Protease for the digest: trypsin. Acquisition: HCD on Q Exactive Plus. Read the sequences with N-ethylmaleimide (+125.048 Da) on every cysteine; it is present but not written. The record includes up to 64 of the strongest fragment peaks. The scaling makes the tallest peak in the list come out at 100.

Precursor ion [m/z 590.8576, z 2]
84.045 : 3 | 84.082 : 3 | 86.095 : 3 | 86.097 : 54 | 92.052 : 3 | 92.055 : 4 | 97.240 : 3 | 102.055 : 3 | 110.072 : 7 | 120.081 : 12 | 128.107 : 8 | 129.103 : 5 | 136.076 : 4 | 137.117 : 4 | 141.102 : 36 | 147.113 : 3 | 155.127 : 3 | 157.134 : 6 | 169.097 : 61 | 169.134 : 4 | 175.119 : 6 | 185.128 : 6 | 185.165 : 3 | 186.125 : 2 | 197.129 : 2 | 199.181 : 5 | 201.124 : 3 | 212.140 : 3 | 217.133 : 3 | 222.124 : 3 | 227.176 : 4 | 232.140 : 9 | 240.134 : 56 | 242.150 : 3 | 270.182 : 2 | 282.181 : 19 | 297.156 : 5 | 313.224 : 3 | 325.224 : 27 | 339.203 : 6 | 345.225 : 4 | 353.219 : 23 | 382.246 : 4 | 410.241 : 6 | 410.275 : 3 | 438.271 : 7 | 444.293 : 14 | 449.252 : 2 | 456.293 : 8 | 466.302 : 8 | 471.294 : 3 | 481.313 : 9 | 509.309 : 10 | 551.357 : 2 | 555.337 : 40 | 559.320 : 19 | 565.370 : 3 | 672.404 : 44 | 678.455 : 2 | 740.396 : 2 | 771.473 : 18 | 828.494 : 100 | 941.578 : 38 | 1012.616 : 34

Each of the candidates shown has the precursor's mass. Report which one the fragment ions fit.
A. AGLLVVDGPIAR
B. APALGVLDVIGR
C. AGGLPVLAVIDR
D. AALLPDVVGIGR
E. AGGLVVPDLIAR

Choice B, APALGVLDVIGR.

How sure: secure
Assigned peaks: y8 828.494, b2 169.097, b3 240.134, immonium L/I 86.097, y6 672.404, y11++ 555.337, y9 941.578, a2 141.102, y10 1012.616, a4 325.224, b4 353.219, y5 559.320, int(PAL) 282.181, y7 771.473, y4 444.293, b6 509.309, a6 481.313, y2 232.140, int(PALGV) 438.271, int(AL-CO) 157.134, y1 175.119, b5 410.241, int(AL) 185.128, int(PALG) 339.203, y3 345.225, a5 382.246, a3 212.140, b3-H2O 222.124, int(ALG) 242.150, y9++ 471.294, int(PALGVL) 551.357, int(LGV) 270.182